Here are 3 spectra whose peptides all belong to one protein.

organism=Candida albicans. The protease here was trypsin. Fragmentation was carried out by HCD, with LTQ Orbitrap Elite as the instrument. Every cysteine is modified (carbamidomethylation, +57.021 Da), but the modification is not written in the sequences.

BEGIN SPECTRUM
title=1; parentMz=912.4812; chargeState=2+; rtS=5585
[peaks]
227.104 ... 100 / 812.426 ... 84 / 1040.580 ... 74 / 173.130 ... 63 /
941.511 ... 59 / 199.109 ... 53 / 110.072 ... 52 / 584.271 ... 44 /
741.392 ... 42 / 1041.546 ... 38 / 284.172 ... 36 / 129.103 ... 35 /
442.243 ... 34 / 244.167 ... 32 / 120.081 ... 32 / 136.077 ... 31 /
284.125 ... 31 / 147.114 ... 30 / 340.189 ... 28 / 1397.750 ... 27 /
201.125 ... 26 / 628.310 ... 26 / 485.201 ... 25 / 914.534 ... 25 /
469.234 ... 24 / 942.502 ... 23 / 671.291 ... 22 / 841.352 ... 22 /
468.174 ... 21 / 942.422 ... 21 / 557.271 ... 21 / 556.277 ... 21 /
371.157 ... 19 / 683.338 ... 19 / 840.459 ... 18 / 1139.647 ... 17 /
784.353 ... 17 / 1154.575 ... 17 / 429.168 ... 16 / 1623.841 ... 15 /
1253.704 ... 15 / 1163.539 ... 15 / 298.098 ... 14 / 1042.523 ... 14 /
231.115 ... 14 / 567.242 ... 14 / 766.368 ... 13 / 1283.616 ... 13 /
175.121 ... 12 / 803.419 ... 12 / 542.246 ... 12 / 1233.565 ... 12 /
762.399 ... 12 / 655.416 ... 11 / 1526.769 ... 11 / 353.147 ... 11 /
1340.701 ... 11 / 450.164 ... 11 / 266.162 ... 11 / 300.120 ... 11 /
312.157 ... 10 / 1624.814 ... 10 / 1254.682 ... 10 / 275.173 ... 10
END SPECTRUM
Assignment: SLPEGSNVVTVLADSAHK (near certain, 99%)
Assigned peaks: 110.072 (imm H), 129.103 (y(1)-H2O), 147.114 (y(1)), 173.130 (a(2)), 199.109 (internal PE-CO), 201.125 (b(2)), 227.104 (internal PE), 266.162 (y(2)-H2O), 284.125 (internal PEG), 284.172 (y(2)), 340.189 (internal LPE), 371.157 (internal PEGS), 442.243 (y(4)), 485.201 (internal PEGSN), 557.271 (y(5)), 584.271 (internal PEGSNV), 628.310 (y(6)), 741.392 (y(7)), 803.419 (y(16)-H2O++), 812.426 (y(16)++), 840.459 (y(8)), 941.511 (y(9)), 1040.580 (y(10)), 1139.647 (y(11)), 1397.750 (y(14)), 1623.841 (y(16))

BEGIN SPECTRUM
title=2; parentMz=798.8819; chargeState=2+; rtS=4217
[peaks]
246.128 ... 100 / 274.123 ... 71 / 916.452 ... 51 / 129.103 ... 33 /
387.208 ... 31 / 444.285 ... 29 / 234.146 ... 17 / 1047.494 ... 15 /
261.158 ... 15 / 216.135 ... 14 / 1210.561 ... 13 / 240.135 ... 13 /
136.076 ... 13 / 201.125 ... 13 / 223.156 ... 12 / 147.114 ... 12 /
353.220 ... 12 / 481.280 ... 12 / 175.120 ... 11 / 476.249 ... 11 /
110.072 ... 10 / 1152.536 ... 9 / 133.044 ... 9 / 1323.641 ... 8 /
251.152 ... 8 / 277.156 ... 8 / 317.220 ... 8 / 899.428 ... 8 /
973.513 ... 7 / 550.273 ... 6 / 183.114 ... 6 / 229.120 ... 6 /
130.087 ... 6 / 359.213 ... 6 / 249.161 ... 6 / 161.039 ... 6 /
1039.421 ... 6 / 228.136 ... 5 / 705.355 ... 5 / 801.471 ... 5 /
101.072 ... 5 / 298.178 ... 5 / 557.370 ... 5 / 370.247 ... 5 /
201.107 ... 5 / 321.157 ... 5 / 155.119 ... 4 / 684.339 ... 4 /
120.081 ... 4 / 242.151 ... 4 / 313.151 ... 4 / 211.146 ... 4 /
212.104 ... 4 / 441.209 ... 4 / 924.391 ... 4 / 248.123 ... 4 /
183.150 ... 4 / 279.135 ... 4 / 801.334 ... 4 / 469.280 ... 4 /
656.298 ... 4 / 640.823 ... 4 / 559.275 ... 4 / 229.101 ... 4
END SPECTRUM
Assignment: CIIYMPNTQSQNK (near certain, 99%)
Assigned peaks: 101.072 (imm Q), 129.103 (y(1)-H2O), 130.087 (y(1)-NH3), 133.044 (a(1)), 136.076 (imm Y), 147.114 (y(1)), 201.107 (internal MP-CO), 212.104 (internal PN), 229.101 (internal MP), 246.128 (a(2)), 249.161 (internal IY-CO), 261.158 (y(2)), 274.123 (b(2)), 277.156 (internal IY), 313.151 (internal PNT), 359.213 (a(3)), 387.208 (b(3)), 441.209 (internal PNTQ), 476.249 (y(4)), 550.273 (b(4)), 656.298 (internal PNTQSQ), 705.355 (y(6)), 899.428 (y(8)-NH3), 916.452 (y(8)), 1047.494 (y(9)), 1210.561 (y(10)), 1323.641 (y(11))

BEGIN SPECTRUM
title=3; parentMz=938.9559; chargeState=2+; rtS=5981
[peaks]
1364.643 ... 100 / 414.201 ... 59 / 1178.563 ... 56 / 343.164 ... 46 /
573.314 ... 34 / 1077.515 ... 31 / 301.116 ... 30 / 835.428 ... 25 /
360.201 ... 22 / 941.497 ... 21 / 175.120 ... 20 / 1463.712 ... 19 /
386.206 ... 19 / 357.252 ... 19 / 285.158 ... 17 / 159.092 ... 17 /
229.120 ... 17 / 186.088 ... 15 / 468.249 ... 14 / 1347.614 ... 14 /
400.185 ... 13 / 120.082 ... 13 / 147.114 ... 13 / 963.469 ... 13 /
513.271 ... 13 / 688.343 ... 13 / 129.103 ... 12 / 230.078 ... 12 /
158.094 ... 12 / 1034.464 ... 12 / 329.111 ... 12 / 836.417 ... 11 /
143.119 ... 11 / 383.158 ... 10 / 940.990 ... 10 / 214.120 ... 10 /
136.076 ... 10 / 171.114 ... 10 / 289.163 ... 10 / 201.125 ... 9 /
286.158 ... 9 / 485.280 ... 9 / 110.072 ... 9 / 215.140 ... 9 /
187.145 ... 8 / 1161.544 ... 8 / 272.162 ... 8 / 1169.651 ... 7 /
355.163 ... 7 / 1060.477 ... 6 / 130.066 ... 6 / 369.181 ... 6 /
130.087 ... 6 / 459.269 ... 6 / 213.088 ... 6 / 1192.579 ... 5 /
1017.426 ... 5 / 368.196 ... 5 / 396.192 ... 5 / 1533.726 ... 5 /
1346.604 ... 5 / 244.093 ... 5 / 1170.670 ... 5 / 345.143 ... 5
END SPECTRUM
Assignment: LDNAVWTNQFDNVANR (near certain, 99%)
Assigned peaks: 120.082 (imm F), 143.119 (internal AV-CO), 158.094 (y(1)-NH3), 159.092 (imm W), 171.114 (internal AV), 175.120 (y(1)), 186.088 (internal NA), 201.125 (a(2)), 214.120 (internal NV), 229.120 (b(2)), 230.078 (internal DN), 285.158 (internal NAV), 286.158 (internal VW), 289.163 (y(2)), 301.116 (internal DNA), 343.164 (b(3)), 360.201 (y(3)), 386.206 (a(4)), 396.192 (b(4)-H2O), 400.185 (internal DNAV), 414.201 (b(4)), 459.269 (y(4)), 513.271 (b(5)), 573.314 (y(5)), 688.343 (y(6)), 963.469 (y(8)), 1077.515 (y(9)), 1161.544 (y(10)-NH3), 1178.563 (y(10)), 1347.614 (y(11)-NH3), 1364.643 (y(11)), 1463.712 (y(12))

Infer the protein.
Cysteine synthase 1 (CAALFM_C704210CA, A0A1D8PRJ1).

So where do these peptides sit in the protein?
CIIYMPNTQSQNK (114-126), LDNAVWTNQFDNVANR (162-177), SLPEGSNVVTVLADSAHK (317-334).

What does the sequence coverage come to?
47/365 residues (13%).